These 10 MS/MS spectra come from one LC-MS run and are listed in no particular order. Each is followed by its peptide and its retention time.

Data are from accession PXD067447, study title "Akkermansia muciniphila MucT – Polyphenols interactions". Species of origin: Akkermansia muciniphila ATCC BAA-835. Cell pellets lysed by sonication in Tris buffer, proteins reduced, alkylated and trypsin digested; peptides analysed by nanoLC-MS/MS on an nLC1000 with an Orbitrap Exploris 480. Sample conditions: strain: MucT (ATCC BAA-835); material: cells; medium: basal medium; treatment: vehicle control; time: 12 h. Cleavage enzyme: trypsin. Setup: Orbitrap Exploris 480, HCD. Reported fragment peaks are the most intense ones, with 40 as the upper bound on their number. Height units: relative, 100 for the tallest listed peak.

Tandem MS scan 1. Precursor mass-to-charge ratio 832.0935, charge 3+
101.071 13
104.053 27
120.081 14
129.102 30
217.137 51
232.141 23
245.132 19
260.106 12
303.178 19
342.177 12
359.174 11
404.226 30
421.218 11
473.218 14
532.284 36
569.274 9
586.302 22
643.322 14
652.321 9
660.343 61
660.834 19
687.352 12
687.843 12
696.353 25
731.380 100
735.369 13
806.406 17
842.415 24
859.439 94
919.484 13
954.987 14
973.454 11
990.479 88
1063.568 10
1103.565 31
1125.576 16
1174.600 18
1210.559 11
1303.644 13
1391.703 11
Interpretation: MLNNLTTKFQEALMQAQQTAGR
Confidence: very strong
Fragment assignments: {"101.071": "immonium Q", "104.053": "immonium M", "120.081": "immonium F", "217.137": "a2", "232.141": "y2", "245.132": "b2", "260.106": "internal MQ", "303.178": "y3", "342.177": "internal LNN", "359.174": "b3", "404.226": "y4", "421.218": "y8-18(2+)", "473.218": "b4", "532.284": "y5", "569.274": "b5-17", "586.302": "b5", "643.322": "y6-17", "652.321": "y12(2+)", "660.343": "y6", "660.834": "b11(2+)", "687.352": "b6", "687.843": "b12-17(2+)", "696.353": "b12(2+)", "731.380": "y7", "842.415": "y8-17", "859.439": "y8", "954.987": "y17(2+)", "973.454": "y9-17", "990.479": "y9", "1063.568": "b9", "1103.565": "y10", "1125.576": "y20(2+)", "1174.600": "y11", "1303.644": "y12", "1391.703": "b12"}
Elution time: 41.5 minutes

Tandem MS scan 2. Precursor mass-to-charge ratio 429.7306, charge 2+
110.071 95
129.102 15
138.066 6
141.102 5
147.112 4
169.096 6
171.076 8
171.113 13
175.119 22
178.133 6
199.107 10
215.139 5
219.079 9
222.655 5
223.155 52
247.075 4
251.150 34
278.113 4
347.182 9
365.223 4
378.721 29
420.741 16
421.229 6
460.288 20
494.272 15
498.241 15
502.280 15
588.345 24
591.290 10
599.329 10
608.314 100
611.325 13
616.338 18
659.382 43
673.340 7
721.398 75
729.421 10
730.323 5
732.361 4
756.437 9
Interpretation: HLNYVGR
Confidence: strong
Fragment assignments: {"110.071": "immonium H", "175.119": "y1", "223.155": "a2", "251.150": "b2", "278.113": "internal NY", "347.182": "b3-18", "494.272": "y4", "591.290": "y5-17", "608.314": "y5", "721.398": "y6"}
Probable co-eluting peptide: TPAQTALR (2+), giving b2 199.107, y4 460.288, y5 588.345, y6 659.382, y7 756.437
Elution time: 10.2 minutes

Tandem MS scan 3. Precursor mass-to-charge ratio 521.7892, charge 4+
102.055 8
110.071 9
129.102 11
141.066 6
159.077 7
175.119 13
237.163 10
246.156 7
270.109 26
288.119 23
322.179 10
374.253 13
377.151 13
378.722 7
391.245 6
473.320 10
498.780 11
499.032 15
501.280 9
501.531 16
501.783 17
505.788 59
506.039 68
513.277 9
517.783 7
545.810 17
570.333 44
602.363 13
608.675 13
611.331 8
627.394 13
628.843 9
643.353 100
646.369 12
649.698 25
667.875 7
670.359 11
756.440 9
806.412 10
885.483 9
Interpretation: M[Oxidation]LDIRVIRENPEEVKAR
Confidence: very strong
Fragment assignments: {"102.055": "immonium E", "175.119": "y1", "237.163": "y4(2+)", "246.156": "y2", "374.253": "y3", "473.320": "y4", "505.788": "parent-64(4+)", "506.039": "parent-64(4+) M+1", "513.277": "internal IREN", "570.333": "y14(3+)", "602.363": "y5", "608.675": "y15(3+)", "628.843": "b10(2+)", "646.369": "y16(3+)", "806.412": "b13(2+)"}
Elution time: 21.5 minutes

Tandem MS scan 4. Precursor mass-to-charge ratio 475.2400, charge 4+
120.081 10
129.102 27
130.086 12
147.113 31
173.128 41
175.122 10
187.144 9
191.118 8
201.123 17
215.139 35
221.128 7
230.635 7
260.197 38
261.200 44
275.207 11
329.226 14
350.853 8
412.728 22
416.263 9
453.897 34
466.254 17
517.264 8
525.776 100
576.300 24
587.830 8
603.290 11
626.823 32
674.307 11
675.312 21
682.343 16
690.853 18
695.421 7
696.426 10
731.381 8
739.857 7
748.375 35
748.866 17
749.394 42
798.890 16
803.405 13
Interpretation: LSTTDQTTPEHRDQIR
Confidence: very strong
Fragment assignments: {"173.128": "a2", "175.122": "y1", "201.123": "b2", "350.853": "y8(3+)", "412.728": "y6(2+)", "416.263": "y3", "517.264": "y8-17(2+)", "525.776": "y8(2+)", "576.300": "y9(2+)", "626.823": "y10(2+)", "682.343": "y11-17(2+)", "690.853": "y11(2+)", "739.857": "y12-17(2+)", "798.890": "y13(2+)"}
Elution time: 9.6 minutes

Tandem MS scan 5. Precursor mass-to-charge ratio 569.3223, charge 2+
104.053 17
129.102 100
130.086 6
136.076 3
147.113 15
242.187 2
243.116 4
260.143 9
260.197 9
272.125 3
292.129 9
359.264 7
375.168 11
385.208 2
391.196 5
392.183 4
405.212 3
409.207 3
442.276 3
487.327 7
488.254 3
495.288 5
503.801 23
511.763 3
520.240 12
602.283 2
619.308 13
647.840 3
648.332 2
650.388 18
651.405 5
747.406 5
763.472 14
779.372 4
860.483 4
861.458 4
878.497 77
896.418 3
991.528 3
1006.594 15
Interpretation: MKDIYQVIK
Confidence: very strong
Fragment assignments: {"104.053": "immonium M", "129.102": "y1-18", "130.086": "y1-17", "136.076": "immonium Y", "147.113": "y1", "242.187": "y2-18", "243.116": "b2-17", "260.143": "b2", "260.197": "y2", "292.129": "internal YQ", "359.264": "y3", "375.168": "b3", "391.196": "internal YQV", "392.183": "internal DIY", "405.212": "internal IYQ", "487.327": "y4", "488.254": "b4", "495.288": "y8-17(2+)", "503.801": "y8(2+)", "520.240": "internal DIYQ", "650.388": "y5", "763.472": "y6", "779.372": "b6", "860.483": "y7-18", "878.497": "y7", "991.528": "b8", "1006.594": "y8"}
Elution time: 23.0 minutes

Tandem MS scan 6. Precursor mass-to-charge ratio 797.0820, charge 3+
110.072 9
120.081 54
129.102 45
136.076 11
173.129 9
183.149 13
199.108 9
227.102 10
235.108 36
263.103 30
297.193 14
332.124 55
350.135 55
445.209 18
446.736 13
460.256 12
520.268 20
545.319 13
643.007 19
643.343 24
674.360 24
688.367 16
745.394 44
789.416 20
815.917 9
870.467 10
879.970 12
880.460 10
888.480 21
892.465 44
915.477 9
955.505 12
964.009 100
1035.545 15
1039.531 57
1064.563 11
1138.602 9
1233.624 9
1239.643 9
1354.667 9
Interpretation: DFSIPAKYLDTVFFAEQNRK
Confidence: very strong
Fragment assignments: {"120.081": "immonium F", "129.102": "y1-18", "136.076": "immonium Y", "235.108": "a2", "263.103": "b2", "297.193": "internal PAK", "332.124": "b3-18", "350.135": "b3", "445.209": "b4-18", "446.736": "y7(2+)", "460.256": "internal PAKY", "520.268": "y8(2+)", "545.319": "y4", "674.360": "y5", "688.367": "internal PAKYLD", "745.394": "y6", "815.917": "y13(2+)", "879.970": "y14(2+)", "892.465": "y7", "915.477": "y15(2+)", "955.505": "y16-17(2+)", "964.009": "y16(2+)", "1035.545": "b9", "1039.531": "y8", "1138.602": "y9", "1233.624": "b11-18", "1239.643": "y10", "1354.667": "y11"}
Elution time: 44.4 minutes

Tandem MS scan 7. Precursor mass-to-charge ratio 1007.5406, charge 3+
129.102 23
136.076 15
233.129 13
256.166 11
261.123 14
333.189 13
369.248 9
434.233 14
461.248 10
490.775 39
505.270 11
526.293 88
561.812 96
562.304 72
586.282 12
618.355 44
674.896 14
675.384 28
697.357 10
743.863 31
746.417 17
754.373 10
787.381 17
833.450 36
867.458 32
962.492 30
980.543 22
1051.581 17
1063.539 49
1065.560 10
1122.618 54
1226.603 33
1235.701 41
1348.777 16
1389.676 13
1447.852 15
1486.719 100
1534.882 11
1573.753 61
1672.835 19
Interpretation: AVKGDDPALIAALLVSPYYTESAITQSAR
Confidence: very strong
Fragment assignments: {"136.076": "immonium Y", "233.129": "internal PY-28", "256.166": "internal IAA", "261.123": "internal PY", "333.189": "y3", "369.248": "internal ALIA", "434.233": "b9(2+)", "461.248": "y4", "490.775": "b10(2+)", "526.293": "b11(2+)", "561.812": "b12(2+)", "586.282": "b6", "618.355": "b13(2+)", "674.896": "b14(2+)", "675.384": "y6", "743.863": "y13(2+)", "746.417": "y7", "754.373": "b8", "787.381": "y14(2+)", "833.450": "y8", "867.458": "b9", "962.492": "y9", "980.543": "b10", "1051.581": "b11", "1063.539": "y10", "1122.618": "b12", "1226.603": "y11", "1235.701": "b13", "1348.777": "b14", "1389.676": "y12", "1447.852": "b15", "1486.719": "y13", "1534.882": "b16", "1573.753": "y14", "1672.835": "y15"}
Elution time: 50.1 minutes

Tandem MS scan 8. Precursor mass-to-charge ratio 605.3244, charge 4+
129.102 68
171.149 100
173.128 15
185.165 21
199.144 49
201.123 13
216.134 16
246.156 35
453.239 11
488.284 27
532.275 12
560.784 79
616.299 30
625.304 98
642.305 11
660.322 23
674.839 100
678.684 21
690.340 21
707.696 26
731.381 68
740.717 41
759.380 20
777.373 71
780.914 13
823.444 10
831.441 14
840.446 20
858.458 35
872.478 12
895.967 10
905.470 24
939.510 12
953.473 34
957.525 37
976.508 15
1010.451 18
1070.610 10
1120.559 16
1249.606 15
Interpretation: VVVSKDETVIVEGSAKSSDIEAR
Confidence: very strong
Fragment assignments: {"171.149": "a2", "173.128": "internal TV-28", "199.144": "b2", "201.123": "internal TV", "216.134": "internal SK", "246.156": "y2", "453.239": "y8(2+)", "488.284": "y4", "532.275": "y10(2+)", "560.784": "y11(2+)", "616.299": "y12-18(2+)", "625.304": "y12(2+)", "674.839": "y13(2+)", "678.684": "y19(3+)", "690.340": "y6", "707.696": "y20(3+)", "731.381": "y14(2+)", "740.717": "y21(3+)", "777.373": "y7", "780.914": "y15(2+)", "831.441": "y16(2+)", "840.446": "b8-18", "858.458": "b8", "895.967": "y17(2+)", "905.470": "y8", "939.510": "b9-18", "953.473": "y18(2+)", "957.525": "b9", "976.508": "y9", "1070.610": "b10", "1120.559": "y11", "1249.606": "y12"}
Elution time: 21.4 minutes

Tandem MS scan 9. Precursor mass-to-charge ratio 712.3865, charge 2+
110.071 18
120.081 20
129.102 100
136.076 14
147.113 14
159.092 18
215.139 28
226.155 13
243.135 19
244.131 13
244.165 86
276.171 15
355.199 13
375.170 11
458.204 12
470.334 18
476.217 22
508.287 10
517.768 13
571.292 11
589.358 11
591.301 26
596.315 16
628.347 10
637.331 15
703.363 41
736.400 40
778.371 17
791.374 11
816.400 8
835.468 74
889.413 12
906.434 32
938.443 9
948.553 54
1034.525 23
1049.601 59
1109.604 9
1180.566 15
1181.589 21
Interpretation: MDKTIVVEYVAR
Confidence: very strong
Fragment assignments: {"136.076": "immonium Y", "375.170": "b3", "458.204": "b4-18", "476.217": "b4", "508.287": "y4", "571.292": "b5-18", "637.331": "y5", "736.400": "y6", "835.468": "y7", "948.553": "y8", "1049.601": "y9"}
Elution time: 25.7 minutes

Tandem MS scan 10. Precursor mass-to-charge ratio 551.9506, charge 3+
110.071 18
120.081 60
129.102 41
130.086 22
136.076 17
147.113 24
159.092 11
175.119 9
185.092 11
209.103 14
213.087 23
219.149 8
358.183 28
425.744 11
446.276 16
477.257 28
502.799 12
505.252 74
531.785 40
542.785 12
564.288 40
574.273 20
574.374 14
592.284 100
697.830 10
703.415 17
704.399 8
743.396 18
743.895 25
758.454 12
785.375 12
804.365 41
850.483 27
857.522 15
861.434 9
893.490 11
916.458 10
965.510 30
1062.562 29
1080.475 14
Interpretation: RGGSFSPDFEKWLK
Confidence: very strong
Fragment assignments: {"120.081": "immonium F", "129.102": "y1-18", "130.086": "y1-17", "147.113": "y1", "159.092": "immonium W", "185.092": "internal SP", "213.087": "internal PD", "358.183": "b4", "425.744": "y6(2+)", "446.276": "y3", "477.257": "a5", "505.252": "b5", "531.785": "y8(2+)", "564.288": "a6", "574.273": "b6-18", "574.374": "y4", "592.284": "b6", "697.830": "b12(2+)", "703.415": "y5", "804.365": "b8", "850.483": "y6", "965.510": "y7", "1062.562": "y8", "1080.475": "b10"}
Elution time: 31.8 minutes